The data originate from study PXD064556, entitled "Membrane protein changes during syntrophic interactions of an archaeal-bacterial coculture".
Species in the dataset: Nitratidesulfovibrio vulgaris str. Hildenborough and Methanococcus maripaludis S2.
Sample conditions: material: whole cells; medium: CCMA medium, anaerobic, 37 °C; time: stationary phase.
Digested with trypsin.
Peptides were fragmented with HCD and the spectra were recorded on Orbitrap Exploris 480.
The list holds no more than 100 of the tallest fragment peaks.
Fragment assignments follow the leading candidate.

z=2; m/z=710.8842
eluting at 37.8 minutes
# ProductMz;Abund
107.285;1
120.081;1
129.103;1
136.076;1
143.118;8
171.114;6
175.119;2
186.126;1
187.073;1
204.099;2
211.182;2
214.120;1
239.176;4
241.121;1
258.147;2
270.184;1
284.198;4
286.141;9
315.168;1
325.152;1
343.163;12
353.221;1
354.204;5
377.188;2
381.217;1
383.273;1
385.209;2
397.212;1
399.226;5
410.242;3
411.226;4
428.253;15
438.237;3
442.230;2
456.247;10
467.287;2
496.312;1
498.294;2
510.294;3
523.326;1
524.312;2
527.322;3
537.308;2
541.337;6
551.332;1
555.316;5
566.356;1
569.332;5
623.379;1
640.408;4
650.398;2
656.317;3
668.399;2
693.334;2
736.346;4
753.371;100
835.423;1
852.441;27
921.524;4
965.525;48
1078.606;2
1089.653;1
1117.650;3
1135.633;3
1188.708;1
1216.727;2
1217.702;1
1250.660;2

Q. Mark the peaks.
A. 175.119 is y1, 656.317 is y6, 753.371 is y7, 377.188 is y7++, 852.441 is y8, 965.525 is y9, 1078.606 is y10, 1135.633 is y11, 1250.660 is y12, 171.114 is b2, 286.141 is b3, 343.163 is b4, 456.247 is b5, 569.332 is b6, 668.399 is b7, 736.346 is y7-NH3, 325.152 is b4-H2O, 438.237 is b5-H2O, 143.118 is a2, 258.147 is a3, 315.168 is a4, 428.253 is a5, 541.337 is a6, 640.408 is a7, 284.198 is int. GIL, 399.226 is int. LDGI, 120.081 is imm(F), 136.076 is imm(Y)

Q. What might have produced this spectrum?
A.
1. GLDGILVPGGFGYR - 99%

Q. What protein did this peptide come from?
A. CTP synthase (pyrG, Q72BL2, Nitratidesulfovibrio vulgaris), residues 345 to 358.

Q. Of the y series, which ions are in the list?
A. y1, y6, y7, y8, y9, y10, y11 and y12.

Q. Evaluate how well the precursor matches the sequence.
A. Compared with the calculated m/z (710.8828), the error amounts to +2.0 ppm.